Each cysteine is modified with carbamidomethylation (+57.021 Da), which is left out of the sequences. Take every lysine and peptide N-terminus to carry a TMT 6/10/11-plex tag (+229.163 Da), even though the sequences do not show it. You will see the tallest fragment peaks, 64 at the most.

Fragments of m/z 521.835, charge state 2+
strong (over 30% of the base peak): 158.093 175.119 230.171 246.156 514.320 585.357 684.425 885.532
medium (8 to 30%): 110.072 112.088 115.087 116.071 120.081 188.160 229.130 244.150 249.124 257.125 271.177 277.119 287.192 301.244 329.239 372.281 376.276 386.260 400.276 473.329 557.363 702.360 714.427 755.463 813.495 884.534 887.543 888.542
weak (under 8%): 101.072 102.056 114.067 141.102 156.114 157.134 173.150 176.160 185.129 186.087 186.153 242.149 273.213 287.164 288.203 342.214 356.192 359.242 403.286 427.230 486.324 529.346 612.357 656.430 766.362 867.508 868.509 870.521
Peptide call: VGQAVALR [0.99]
Modifications: only the fixed ones
Protein match: C-terminal-binding protein 1 (Ctbp1, O88712)
Measured neutral mass: 1041.655 Da
Order not fixed by the main ion series: none
Explained peaks: 175.119 y1 +R, 288.203 y2 +L, 359.242 y3 +A, 529.346 y5 +AV, 714.427 y7 +GQ, 329.239 b1 +V, 386.260 b2 +G, 514.320 b3 +Q, 585.357 b4 +A, 684.425 b5 +V, 755.463 b6 +A, 158.093 y1-17, 271.177 y2-17, 342.214 y3-17, 301.244 a1, 486.324 a3, 557.363 a4, 656.430 a5, 242.149 int. AVA, 257.125 int. GQA, 356.192 int. GQAV, 101.072 imm(Q), 112.088 imm(R-17), 230.171 tag ion

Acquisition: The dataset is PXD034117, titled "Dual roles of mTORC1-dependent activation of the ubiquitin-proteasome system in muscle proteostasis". The material is from Mus musculus. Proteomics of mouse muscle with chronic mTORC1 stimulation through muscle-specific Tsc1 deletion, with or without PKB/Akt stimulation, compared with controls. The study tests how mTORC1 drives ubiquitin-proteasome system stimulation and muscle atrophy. Conditions of this sample: material: skeletal muscle. Enzyme: trypsin. Instrument used: Q Exactive HF.